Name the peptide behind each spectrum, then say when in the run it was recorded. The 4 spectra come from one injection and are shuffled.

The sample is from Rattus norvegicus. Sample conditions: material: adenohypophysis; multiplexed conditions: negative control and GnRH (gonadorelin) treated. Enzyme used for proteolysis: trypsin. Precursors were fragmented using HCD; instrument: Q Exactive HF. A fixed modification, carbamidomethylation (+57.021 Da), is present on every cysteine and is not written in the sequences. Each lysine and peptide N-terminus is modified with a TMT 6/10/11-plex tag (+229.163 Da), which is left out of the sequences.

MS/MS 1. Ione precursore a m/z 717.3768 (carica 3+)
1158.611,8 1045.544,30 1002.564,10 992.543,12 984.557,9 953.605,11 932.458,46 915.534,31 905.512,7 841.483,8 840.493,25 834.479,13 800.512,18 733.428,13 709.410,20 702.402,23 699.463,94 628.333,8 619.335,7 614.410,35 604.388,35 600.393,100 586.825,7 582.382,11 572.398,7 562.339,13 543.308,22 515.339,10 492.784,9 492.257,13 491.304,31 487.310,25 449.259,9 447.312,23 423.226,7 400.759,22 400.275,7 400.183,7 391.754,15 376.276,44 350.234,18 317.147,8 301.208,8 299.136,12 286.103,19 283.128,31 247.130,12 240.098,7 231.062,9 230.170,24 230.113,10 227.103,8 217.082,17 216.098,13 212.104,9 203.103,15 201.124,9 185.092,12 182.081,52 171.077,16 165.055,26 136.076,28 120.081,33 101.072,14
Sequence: AVSLVTDSTSTFLSQTTY [almost certain]
Fragment matches: {"600.393": "b4+", "699.463": "b5+", "182.081": "y1+", "120.081": "imm. F", "915.534": "b7+", "283.128": "y2+", "136.076": "imm. Y", "487.310": "b3+", "230.170": "cleaved tag", "800.512": "b6+", "101.072": "imm. Q", "299.136": "SQT-H2O internal", "582.382": "b4-H2O+", "1002.564": "b8+", "984.557": "b8-H2O+", "317.147": "SQT internal", "301.208": "b1+", "400.275": "b2+", "572.398": "a4+"}
RT: 51.2 min

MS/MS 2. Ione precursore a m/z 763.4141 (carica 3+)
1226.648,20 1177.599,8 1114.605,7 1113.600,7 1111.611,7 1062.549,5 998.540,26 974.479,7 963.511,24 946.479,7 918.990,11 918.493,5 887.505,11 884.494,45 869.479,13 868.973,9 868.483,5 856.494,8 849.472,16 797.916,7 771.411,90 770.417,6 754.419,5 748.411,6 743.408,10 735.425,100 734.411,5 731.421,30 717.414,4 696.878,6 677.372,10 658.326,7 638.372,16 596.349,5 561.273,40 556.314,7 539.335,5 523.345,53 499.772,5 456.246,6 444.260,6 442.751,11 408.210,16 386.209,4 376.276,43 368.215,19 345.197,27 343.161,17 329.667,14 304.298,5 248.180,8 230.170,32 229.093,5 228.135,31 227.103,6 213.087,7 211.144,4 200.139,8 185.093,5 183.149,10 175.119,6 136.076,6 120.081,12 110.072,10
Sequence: N(deam)SEPLINLDVNNPDFK [almost certain]
Fragment matches: {"735.425": "y4+", "771.411": "b5+", "523.345": "y2+", "884.494": "b6+", "376.276": "y1+", "561.273": "b3+", "230.170": "cleaved tag", "228.135": "IN internal", "345.197": "b1+", "998.540": "b7+", "963.511": "y6+", "1226.648": "b9+", "368.215": "y4++", "343.161": "NLD internal", "849.472": "y5+", "638.372": "y3+", "120.081": "imm. F", "183.149": "PL-CO internal", "1177.599": "y8+", "856.494": "a6+", "200.139": "IN-CO internal", "213.087": "PD internal", "658.326": "b4+", "1111.611": "b8+", "946.479": "y6-NH3+", "227.103": "EP internal", "456.246": "INLD internal", "185.093": "PD-CO internal", "229.093": "NN internal", "717.414": "y4-H2O+", "211.144": "PL internal"}
RT: 47.9 min

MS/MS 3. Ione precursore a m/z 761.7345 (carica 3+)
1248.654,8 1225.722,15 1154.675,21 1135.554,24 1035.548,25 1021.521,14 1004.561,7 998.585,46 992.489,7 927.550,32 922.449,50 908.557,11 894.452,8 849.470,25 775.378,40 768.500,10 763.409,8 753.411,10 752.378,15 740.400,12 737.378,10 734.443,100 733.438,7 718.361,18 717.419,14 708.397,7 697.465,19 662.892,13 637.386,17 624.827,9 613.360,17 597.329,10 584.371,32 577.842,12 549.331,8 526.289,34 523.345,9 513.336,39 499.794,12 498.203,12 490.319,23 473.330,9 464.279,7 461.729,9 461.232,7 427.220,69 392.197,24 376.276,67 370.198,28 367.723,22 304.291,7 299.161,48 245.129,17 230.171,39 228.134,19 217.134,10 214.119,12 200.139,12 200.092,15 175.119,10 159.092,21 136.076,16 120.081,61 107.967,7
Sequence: ATGGSDGFVNIWDPFNK [almost certain]
Fragment matches: {"734.443": "y4+", "376.276": "y1+", "120.081": "imm. F", "922.449": "b8+", "775.378": "b7+", "230.171": "cleaved tag", "1035.548": "y6+", "849.470": "y5+", "1135.554": "b10+", "490.319": "y2+", "367.723": "y4++", "159.092": "imm. W", "718.361": "b6+", "637.386": "y3+", "1021.521": "b9+", "717.419": "y4-NH3+", "894.452": "a8+", "1248.654": "b11+"}
RT: 52.0 min

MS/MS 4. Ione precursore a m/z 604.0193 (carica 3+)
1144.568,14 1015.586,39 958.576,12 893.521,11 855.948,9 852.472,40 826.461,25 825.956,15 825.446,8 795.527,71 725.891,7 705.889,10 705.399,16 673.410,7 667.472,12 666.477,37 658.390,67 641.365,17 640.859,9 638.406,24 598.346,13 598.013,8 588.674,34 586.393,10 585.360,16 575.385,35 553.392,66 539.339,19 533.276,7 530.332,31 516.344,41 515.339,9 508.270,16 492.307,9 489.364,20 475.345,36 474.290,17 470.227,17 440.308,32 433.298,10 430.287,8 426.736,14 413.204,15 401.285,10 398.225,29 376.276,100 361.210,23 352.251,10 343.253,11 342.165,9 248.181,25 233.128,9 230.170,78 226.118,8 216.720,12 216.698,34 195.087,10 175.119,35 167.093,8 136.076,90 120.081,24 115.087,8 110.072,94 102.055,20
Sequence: PLLLEYGHQELLR [almost certain]
Fragment matches: {"110.072": "imm. H", "136.076": "imm. Y", "230.170": "cleaved tag", "795.527": "b5+", "658.390": "y5+", "553.392": "b3+", "852.472": "y7+", "1015.586": "b7+", "666.477": "b4+", "175.119": "y1+", "440.308": "b2+", "530.332": "y4+", "398.225": "y6++", "102.055": "imm. E", "641.365": "y5-NH3+", "508.270": "y8++", "705.399": "b10++", "1144.568": "y9+", "426.736": "y7++", "598.346": "precursor-NH3+++", "958.576": "b6+", "195.087": "GH internal", "401.285": "y3+", "640.859": "b9++", "598.013": "precursor-H2O+++", "167.093": "GH-CO internal"}
RT: 45.8 min